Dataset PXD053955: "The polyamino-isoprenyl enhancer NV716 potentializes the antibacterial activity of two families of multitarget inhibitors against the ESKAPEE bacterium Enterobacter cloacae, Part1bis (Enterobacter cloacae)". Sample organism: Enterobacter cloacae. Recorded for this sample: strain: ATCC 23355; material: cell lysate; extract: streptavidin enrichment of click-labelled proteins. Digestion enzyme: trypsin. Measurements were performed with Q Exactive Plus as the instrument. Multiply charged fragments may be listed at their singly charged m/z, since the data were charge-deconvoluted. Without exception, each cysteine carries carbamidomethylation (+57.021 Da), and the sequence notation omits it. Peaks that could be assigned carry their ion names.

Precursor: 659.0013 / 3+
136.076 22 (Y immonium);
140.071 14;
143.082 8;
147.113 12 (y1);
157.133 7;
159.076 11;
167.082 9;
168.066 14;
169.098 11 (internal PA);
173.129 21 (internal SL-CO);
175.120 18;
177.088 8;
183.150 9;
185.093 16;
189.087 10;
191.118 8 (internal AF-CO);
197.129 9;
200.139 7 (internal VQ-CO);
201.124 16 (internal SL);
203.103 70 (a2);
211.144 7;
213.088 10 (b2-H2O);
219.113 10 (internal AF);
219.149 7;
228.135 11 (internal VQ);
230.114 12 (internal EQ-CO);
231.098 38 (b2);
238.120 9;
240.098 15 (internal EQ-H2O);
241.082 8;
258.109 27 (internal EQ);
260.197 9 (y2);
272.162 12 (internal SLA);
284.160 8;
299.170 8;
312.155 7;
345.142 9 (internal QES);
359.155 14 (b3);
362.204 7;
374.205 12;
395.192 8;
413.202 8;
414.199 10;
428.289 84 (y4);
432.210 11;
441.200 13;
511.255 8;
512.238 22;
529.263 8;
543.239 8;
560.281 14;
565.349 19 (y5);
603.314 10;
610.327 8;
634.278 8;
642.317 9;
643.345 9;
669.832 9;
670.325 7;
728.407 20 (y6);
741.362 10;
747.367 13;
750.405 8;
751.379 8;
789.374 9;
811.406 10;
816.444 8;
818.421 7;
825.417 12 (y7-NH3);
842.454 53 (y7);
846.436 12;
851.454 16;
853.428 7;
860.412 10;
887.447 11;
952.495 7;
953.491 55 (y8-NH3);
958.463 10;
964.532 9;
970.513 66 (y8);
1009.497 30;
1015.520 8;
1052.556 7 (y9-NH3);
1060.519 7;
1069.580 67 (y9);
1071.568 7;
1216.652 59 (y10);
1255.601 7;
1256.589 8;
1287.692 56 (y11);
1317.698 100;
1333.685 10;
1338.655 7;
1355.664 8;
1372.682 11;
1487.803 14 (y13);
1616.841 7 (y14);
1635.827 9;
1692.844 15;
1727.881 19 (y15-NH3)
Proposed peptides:
  TEQESLAFVQNYHPALK (99%)
Formula: C89H135N23O28
Calculated mass: 1973.9847 Da
Error: -1.3 ppm
Cleavages seen: 13 of 16
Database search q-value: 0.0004
Observed mass: 1973.982 Da